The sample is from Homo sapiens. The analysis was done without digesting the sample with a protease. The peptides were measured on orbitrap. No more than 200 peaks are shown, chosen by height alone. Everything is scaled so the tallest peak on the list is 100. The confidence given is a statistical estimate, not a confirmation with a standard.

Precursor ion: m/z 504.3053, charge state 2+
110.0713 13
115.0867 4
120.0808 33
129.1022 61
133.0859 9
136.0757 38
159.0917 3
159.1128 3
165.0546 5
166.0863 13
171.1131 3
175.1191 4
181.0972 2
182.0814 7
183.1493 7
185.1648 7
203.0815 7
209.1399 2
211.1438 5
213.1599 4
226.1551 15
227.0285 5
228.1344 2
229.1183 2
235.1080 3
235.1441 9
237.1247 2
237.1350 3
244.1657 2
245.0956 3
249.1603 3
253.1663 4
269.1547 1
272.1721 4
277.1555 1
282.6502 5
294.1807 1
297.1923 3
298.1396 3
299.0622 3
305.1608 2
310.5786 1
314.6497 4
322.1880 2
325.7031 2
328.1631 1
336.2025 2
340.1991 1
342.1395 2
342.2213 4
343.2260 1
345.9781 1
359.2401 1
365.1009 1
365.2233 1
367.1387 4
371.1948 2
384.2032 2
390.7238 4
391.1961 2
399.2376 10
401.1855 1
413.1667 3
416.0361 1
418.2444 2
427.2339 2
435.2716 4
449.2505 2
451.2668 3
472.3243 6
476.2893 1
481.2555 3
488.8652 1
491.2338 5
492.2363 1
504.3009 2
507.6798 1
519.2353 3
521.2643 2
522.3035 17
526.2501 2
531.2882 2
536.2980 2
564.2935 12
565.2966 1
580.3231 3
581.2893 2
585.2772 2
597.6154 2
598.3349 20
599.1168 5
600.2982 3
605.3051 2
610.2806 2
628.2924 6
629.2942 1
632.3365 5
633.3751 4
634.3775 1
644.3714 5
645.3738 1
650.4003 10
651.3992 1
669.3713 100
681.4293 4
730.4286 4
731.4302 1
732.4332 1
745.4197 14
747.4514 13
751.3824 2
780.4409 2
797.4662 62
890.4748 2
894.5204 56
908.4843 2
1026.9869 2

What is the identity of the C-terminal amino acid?
Phenylalanine, F.

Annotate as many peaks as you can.
669.3713	y5
797.4662	y6
894.5204	y7
136.0757	Imm-Y
120.0808	Imm-F
598.3349	y4
226.1551	PK internal
166.0863	y1
399.2376	y6++
183.1493	a2
211.1438	b2
390.7238	y6-NH3++
435.2716	y3
235.1080	AY internal
297.1923	PKA internal
249.1603	YI-CO internal
580.3231	y4-H2O
780.4409	y6-NH3
322.1880	y2
418.2444	y3-NH3
305.1608	y2-NH3
476.2893	KAYI internal
277.1555	YI internal

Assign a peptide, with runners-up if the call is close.
IPKAYIRF
P(correct): 99%
Runners-up: none found